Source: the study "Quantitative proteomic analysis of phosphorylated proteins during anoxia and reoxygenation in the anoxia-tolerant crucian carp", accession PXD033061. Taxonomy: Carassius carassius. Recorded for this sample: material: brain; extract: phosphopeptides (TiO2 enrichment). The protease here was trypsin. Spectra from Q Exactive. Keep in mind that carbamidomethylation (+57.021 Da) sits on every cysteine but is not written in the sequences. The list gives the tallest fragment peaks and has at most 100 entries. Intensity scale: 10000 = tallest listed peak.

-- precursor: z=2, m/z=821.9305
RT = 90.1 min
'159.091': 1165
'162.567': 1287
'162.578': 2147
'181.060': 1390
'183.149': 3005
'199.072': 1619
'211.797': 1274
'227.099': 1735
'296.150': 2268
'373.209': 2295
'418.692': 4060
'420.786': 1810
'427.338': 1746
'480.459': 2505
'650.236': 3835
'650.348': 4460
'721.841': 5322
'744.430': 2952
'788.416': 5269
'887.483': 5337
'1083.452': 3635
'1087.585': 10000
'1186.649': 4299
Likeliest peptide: ESEPISLVSIQSPEK (good, 90%)
Modifications: none
Precursor error: +0.2 ppm
Explained intensity: 33%
Bonds covered: 4 of 14
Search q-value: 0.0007
Explained peaks: 1087.585 -> y10, 887.483 -> y8, 788.416 -> y7, 373.209 -> y3, 199.072 -> b2-H2O